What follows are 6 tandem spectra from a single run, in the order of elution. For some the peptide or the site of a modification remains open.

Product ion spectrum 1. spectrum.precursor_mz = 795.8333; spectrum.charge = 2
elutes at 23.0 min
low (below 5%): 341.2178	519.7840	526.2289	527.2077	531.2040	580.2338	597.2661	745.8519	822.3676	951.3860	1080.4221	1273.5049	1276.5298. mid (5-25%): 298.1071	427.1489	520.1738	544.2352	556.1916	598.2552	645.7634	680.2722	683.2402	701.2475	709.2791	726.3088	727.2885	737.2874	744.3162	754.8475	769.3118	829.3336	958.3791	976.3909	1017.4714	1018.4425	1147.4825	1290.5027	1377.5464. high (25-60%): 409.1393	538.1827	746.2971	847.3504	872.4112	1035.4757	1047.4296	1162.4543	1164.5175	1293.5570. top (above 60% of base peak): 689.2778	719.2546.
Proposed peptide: VNSQDAEKYEEC[Trioxidation]K
Certainty: high, 90%
Could also be: none
Chemical formula: C63H99N17O29S
Backbone bonds with an ion: 11 of 12
Protein: Serine-repeat antigen protein 6 (SERA6, Q9TY96)
Marked peaks: 298.1071 -> y2, 409.1393 -> y3-H2O, 427.1489 -> y3, 526.2289 -> b5-H2O, 527.2077 -> b5-NH3, 538.1827 -> y4-H2O, 544.2352 -> b5, 556.1916 -> y4, 597.2661 -> b6-H2O, 645.7634 -> y10++, 680.2722 -> y11-H2O++, 689.2778 -> y11++, 701.2475 -> y5-H2O, 719.2546 -> y5, 726.3088 -> b7-H2O, 727.2885 -> b7-NH3, 737.2874 -> y12-H2O++, 744.3162 -> b7, 746.2971 -> y12++, 829.3336 -> y6-H2O, 847.3504 -> y6, 872.4112 -> b8, 958.3791 -> y7-H2O, 976.3909 -> y7, 1017.4714 -> b9-H2O, 1018.4425 -> b9-NH3, 1035.4757 -> b9, 1047.4296 -> y8, 1147.4825 -> b10-NH3, 1162.4543 -> y9, 1164.5175 -> b10, 1276.5298 -> b11-NH3, 1293.5570 -> b11, 1377.5464 -> y11

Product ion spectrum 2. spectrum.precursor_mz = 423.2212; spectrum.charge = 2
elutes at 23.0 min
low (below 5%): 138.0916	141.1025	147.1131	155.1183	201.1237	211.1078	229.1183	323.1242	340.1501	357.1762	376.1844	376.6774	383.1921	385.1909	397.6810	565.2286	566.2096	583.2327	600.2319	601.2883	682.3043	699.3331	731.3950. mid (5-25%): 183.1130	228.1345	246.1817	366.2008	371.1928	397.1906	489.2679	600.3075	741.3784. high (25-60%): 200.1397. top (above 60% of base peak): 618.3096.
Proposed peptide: NLENEVK
Certainty: very high, 98%
Could also be: none
Chemical formula: C35H60N10O14
Backbone bonds with an ion: 5 of 6
Protein: Serine-repeat antigen protein 6 (SERA6, Q9TY96)
Marked peaks: 147.1131 -> y1, 200.1397 -> a2, 201.1237 -> int(EV-CO), 211.1078 -> b2-NH3, 228.1345 -> b2, 229.1183 -> int(EV), 246.1817 -> y2, 340.1501 -> b3-NH3, 357.1762 -> b3, 366.2008 -> y6++, 489.2679 -> y4, 583.2327 -> b5-NH3, 601.2883 -> y5-NH3, 618.3096 -> y5, 682.3043 -> b6-NH3, 699.3331 -> b6, 731.3950 -> y6

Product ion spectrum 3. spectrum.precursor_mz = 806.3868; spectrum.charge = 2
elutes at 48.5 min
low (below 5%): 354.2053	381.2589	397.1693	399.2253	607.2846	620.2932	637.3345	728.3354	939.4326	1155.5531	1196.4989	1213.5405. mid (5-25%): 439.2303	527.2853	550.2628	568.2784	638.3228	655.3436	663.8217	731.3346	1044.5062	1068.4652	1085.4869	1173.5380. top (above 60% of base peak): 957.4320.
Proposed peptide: GVELQQPEYEPSVH
Certainty: very high, 99%
Could also be: none
Chemical formula: C71H106N18O25
Backbone bonds with an ion: 8 of 13
Protein: Cytoadherence linked asexual protein 9 (PF3D7_0935800, Q8I2G2)
Marked peaks: 399.2253 -> b4, 439.2303 -> y4, 527.2853 -> b5, 550.2628 -> y5-H2O, 568.2784 -> y5, 607.2846 -> y10++, 637.3345 -> b6-H2O, 638.3228 -> b6-NH3, 655.3436 -> b6, 663.8217 -> y11++, 728.3354 -> y12++, 731.3346 -> y6, 939.4326 -> y8-H2O, 957.4320 -> y8, 1044.5062 -> b9, 1068.4652 -> y9-NH3, 1085.4869 -> y9, 1155.5531 -> b10-H2O, 1173.5380 -> b10, 1196.4989 -> y10-NH3, 1213.5405 -> y10

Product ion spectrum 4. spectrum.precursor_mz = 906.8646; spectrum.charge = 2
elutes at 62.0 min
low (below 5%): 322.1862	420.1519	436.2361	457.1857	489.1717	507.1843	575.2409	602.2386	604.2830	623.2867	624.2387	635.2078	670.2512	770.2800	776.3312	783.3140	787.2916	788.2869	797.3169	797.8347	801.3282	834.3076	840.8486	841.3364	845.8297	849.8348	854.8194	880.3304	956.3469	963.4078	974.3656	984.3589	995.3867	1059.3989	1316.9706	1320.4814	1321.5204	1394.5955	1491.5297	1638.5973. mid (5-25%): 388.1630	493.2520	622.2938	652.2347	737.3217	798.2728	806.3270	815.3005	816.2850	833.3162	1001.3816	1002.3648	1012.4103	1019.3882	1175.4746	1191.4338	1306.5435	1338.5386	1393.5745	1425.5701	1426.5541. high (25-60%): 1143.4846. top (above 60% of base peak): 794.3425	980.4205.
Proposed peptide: NSW[Dioxidation]SYYWGDEGNFR
Certainty: moderate, 80%
Could also be: none
Marked peaks: 322.1862 -> y2, 420.1519 -> b3, 436.2361 -> y3, 489.1717 -> b4-H2O, 493.2520 -> y4, 507.1843 -> b4, 604.2830 -> y5-H2O, 622.2938 -> y5, 652.2347 -> b5-H2O, 670.2512 -> b5, 737.3217 -> y6, 776.3312 -> y7-H2O, 794.3425 -> y7, 797.3169 -> y12-H2O++, 806.3270 -> y12++, 815.3005 -> b6-H2O, 816.2850 -> b6-NH3, 833.3162 -> b6, 840.8486 -> y13-H2O++, 841.3364 -> y13-NH3++, 849.8348 -> y13++, 963.4078 -> y8-NH3, 980.4205 -> y8, 1001.3816 -> b7-H2O, 1002.3648 -> b7-NH3, 1019.3882 -> b7, 1059.3989 -> b8-NH3, 1143.4846 -> y9, 1191.4338 -> b9, 1306.5435 -> y10, 1320.4814 -> b10, 1393.5745 -> y11, 1491.5297 -> b12, 1638.5973 -> b13

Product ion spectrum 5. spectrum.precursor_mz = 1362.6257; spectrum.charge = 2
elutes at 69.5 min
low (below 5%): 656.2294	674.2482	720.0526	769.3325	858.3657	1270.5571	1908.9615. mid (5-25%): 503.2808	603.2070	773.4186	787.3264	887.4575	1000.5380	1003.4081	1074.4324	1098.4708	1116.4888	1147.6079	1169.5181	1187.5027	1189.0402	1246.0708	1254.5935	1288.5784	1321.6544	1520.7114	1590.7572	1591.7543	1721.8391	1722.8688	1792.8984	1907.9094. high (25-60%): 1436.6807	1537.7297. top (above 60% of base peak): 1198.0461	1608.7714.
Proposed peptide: unidentified

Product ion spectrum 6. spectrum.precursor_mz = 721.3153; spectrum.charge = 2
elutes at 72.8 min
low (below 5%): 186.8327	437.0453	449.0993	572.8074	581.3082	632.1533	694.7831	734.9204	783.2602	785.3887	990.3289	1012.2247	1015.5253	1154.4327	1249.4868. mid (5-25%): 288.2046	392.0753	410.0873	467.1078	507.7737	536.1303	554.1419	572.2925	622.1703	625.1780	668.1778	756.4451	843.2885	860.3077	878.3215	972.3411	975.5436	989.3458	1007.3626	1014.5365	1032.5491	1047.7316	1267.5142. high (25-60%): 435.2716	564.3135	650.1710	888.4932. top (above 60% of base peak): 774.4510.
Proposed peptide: C[Trioxidation]EEGSNPLEFLR
Certainty: high, 85%
Could also be: none
Chemical formula: C59H92N16O24S
Backbone bonds with an ion: 8 of 11
Protein: Serine-repeat antigen protein 6 (SERA6, Q9TY96)
Marked peaks: 288.2046 -> y2, 392.0753 -> b3-H2O, 410.0873 -> b3, 435.2716 -> y3, 449.0993 -> b4-H2O, 467.1078 -> b4, 507.7737 -> y9-H2O++, 536.1303 -> b5-H2O, 554.1419 -> b5, 564.3135 -> y4, 572.2925 -> y10-H2O++, 650.1710 -> b6-H2O, 668.1778 -> b6, 756.4451 -> y6-H2O, 774.4510 -> y6, 860.3077 -> b8-H2O, 878.3215 -> b8, 888.4932 -> y7, 989.3458 -> b9-H2O, 990.3289 -> b9-NH3, 1007.3626 -> b9, 1014.5365 -> y9-H2O, 1015.5253 -> y9-NH3, 1032.5491 -> y9, 1154.4327 -> b10, 1267.5142 -> b11

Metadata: Species of origin: Plasmodium falciparum 3D7. The study examines how the malaria parasite egress protease SERA6 is activated at egress. Internally HA-tagged SERA6 (SERA6-mTAP) was immunoprecipitated from schizonts sampled over the course of egress. Coomassie-stained gel bands were analysed by peptide mapping to define the processed SERA6 species and co-purifying proteins. Experimental condition: material: schizonts (in human erythrocytes); extract: anti-HA immunoprecipitate, SDS-PAGE gel band; fraction: gel band A. Enzyme used for proteolysis: trypsin. Instrument and fragmentation method: Orbitrap Fusion Lumos, CID.